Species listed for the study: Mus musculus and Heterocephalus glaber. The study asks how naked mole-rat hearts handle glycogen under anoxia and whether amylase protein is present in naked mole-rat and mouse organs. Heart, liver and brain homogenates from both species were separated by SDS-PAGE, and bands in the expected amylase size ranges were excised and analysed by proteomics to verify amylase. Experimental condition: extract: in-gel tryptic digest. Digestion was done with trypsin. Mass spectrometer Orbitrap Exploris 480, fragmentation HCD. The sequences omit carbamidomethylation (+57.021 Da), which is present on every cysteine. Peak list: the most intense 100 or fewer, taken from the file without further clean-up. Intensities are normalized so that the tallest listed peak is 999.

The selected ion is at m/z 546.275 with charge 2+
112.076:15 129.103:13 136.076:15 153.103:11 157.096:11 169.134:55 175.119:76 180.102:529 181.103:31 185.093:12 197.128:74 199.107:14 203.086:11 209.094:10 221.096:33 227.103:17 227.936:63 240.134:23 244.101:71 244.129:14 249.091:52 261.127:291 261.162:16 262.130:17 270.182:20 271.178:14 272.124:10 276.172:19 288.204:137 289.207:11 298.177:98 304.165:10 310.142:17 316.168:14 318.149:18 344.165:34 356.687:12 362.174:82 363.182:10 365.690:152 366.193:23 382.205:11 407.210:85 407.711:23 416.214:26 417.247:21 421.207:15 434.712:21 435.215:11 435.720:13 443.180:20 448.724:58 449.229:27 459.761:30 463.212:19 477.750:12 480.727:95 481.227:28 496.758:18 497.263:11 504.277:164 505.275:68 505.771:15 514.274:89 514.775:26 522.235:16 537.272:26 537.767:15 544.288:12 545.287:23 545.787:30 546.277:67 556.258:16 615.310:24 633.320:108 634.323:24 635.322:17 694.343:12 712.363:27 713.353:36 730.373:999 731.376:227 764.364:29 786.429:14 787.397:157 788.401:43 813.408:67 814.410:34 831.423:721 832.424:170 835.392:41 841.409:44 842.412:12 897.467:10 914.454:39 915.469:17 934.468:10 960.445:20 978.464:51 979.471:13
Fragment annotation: [(175.119, "y1"), (197.128, "b2-64"), (199.107, "TP internal"), (209.094, "PE-18 internal"), (221.096, "M[Oxidation]T-28 internal"), (227.103, "PE internal"), (244.129, "y4-17^2+"), (249.091, "M[Oxidation]T internal"), (261.127, "b2"), (262.130, "b2 isotope"), (271.178, "y2-17"), (288.204, "y2"), (289.207, "y2 isotope"), (298.177, "b3-64"), (344.165, "b3-18"), (356.687, "y6-18^2+"), (362.174, "b3"), (365.690, "y6^2+"), (366.193, "y6^2+ isotope"), (407.210, "y7-18^2+"), (407.711, "y7-18^2+ isotope"), (416.214, "y7^2+"), (417.247, "y3"), (443.180, "PESE internal"), (480.727, "y8-18^2+"), (481.227, "y8-18^2+ isotope"), (504.277, "y4"), (514.274, "p-64^2+"), (514.775, "p-64^2+ isotope"), (537.272, "p-18^2+"), (546.277, "p^2+"), (556.258, "PESEI internal"), (615.310, "y5-18"), (633.320, "y5"), (634.323, "y5 isotope"), (635.322, "y5 2nd isotope"), (712.363, "y6-18"), (713.353, "y6-17"), (730.373, "y6"), (731.376, "y6 isotope"), (813.408, "y7-18"), (814.410, "y7-18 isotope"), (831.423, "y7"), (832.424, "y7 isotope"), (914.454, "y8-64"), (960.445, "y8-18"), (978.464, "y8"), (979.471, "y8 isotope")]
Rank 1: LM[Oxidation]TPESEIR
Assignment confidence: almost certain, 99%
Mods: oxidation on M2 | Molecular formula: C45H78N12O17S | Monoisotopic mass: 1090.5329 Da | Matched intensity: 71% | Backbone bonds with an ion: 8 of 8 | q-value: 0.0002 | Neutral mass: 1090.535 Da